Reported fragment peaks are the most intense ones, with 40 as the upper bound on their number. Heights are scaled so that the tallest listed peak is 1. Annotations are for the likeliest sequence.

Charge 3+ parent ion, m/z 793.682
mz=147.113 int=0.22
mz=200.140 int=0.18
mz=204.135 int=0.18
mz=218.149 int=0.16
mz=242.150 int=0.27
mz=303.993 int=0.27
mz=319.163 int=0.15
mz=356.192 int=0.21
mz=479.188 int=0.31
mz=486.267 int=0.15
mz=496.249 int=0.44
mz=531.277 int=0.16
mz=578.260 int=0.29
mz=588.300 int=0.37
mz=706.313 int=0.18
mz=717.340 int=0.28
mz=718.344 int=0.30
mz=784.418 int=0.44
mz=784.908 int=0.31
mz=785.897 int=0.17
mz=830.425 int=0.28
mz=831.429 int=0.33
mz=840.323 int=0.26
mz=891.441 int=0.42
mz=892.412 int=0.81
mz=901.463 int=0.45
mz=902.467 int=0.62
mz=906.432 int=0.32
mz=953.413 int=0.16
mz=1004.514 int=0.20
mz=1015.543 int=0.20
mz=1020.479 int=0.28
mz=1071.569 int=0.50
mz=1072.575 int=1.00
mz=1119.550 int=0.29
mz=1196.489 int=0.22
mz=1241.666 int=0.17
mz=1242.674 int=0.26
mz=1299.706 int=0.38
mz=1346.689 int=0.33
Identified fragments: 147.113 y1 +K | 204.135 y2 +G | 319.163 y3 +D | 479.188 y4 +C(cam) | 578.260 y5 +V | 706.313 y6 +Q | 906.432 y8 +LS | 1020.479 y9 +N | 840.323 b8 | 953.413 b9 +L | 1196.489 b12 +GAD | 242.150 int LGA
Candidate peptides:
1. M(ox)GSAYQEGLGADYNLSQVC(cam)DGK: 99%
Formula: C98H151N27O38S2 | Matched intensity: 23% | Cleavages seen: 11 of 21 | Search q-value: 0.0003 | Protein: Fatty acid synthase (FASN, Q71SP7) | Residues: 2452-2473 | Species: Bos taurus | Measured neutral mass: 2378.024 Da | Order not fixed by the main ion series: M1-G8, G10-D12, L15-S16

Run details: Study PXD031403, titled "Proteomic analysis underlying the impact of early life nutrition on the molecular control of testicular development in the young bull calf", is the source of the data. Organism(s): Bos taurus. Experimental condition: material: testes parenchyma. The sample was digested using trypsin. The instrument in this experiment was Q Exactive; ions were fragmented by HCD.